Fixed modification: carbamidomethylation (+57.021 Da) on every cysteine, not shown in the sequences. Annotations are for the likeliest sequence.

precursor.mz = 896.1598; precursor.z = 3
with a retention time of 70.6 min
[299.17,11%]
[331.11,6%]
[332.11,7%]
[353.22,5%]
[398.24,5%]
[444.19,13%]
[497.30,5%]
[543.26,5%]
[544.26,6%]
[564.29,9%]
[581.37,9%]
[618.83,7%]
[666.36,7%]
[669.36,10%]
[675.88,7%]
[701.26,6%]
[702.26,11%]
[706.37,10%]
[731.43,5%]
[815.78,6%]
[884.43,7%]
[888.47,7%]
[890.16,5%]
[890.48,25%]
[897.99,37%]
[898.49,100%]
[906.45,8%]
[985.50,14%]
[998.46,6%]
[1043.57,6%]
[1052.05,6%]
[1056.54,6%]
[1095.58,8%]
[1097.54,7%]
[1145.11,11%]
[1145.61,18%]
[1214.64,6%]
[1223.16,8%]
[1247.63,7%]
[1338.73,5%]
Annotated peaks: 985.50 is y(9), 1056.54 is y(10) +A, 564.29 is y(11)(2+) +A, 669.36 is y(13)(2+) +PI, 888.47 is y(17)(2+), 1052.05 is y(20)(2+) +VDI, 1095.58 is y(21)(2+) +S, 1145.11 is y(22)(2+) +V, 1223.16 is y(24)(2+) +GV, 299.17 is b(3) +QLG, 398.24 is b(4) +V, 497.30 is b(5) +V, 618.83 is b(12)(2+), 1043.57 is y(20)-NH3(2+), 1214.64 is y(24)-NH3(2+), 666.36 is b(13)-H2O(2+), 890.16 is precursor-H2O(3+), 890.48 is precursor-NH3(3+), 353.22 is int. PIAA, 1145.61 is y(22)(2+) 13C
Top candidate: QLGVVSVDISHTLPIAASSSLDAHIR [90%]
PTMs: none | Elemental formula: C117H196N34O38 | Calculated monoisotopic mass: 2685.4450 Da | Mass error: +4.7 ppm | Share of listed intensity explained: 40% | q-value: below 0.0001 | Protein match: Superkiller complex protein 8 (SKIC8, Q9GZS3) | Protein's organism: Homo sapiens | Observed mass: 2685.458 Da

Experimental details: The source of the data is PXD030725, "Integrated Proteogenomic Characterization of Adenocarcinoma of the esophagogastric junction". Sample: Homo sapiens. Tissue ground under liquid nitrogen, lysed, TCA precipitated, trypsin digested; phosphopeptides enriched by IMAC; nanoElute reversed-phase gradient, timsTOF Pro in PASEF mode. Experimental condition: material: esophagogastric junction tissue. Proteins were proteolysed with trypsin.